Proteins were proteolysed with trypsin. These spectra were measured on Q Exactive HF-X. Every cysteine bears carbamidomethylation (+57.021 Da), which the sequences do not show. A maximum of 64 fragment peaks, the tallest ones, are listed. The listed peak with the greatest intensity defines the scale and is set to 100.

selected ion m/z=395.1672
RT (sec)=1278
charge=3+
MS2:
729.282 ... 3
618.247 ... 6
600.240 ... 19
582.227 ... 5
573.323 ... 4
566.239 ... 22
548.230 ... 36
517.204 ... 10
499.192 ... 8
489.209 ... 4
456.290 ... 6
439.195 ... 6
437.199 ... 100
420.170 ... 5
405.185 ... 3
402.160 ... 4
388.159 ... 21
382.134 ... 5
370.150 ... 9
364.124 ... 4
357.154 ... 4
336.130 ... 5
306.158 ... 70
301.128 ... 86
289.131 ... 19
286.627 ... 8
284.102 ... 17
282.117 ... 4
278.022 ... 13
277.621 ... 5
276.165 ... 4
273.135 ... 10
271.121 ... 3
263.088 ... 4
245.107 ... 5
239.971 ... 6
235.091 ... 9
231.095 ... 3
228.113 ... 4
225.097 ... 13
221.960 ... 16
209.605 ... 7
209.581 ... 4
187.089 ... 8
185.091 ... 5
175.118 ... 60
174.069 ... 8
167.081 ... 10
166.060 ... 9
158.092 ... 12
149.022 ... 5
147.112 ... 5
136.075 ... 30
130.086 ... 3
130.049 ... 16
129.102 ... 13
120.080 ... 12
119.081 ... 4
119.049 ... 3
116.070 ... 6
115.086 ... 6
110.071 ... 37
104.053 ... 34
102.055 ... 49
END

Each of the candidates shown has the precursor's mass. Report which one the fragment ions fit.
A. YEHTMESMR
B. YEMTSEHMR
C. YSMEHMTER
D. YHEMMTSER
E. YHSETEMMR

Select E (YHSETEMMR). Number of matched b and y ions: 2 for A, 2 for B, 1 for C, 2 for D and 8 for E.

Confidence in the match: very high, 99%
Interpreted peaks: y1 175.118, y2 306.158, y3 437.199, y4 566.239, b2 301.128, b3 388.159, b4 517.204, b5 618.247, y1-NH3 158.092, y2-NH3 289.131, y3-NH3 420.170, y4-H2O 548.230, b3-H2O 370.150, b4-H2O 499.192, b5-H2O 600.240, b6-H2O 729.282, a2 273.135, a4 489.209, int. HS 225.097, int. ET 231.095, int. MM-CO 235.091, int. MM 263.088, E immonium 102.055, M immonium 104.053, H immonium 110.071, Y immonium 136.075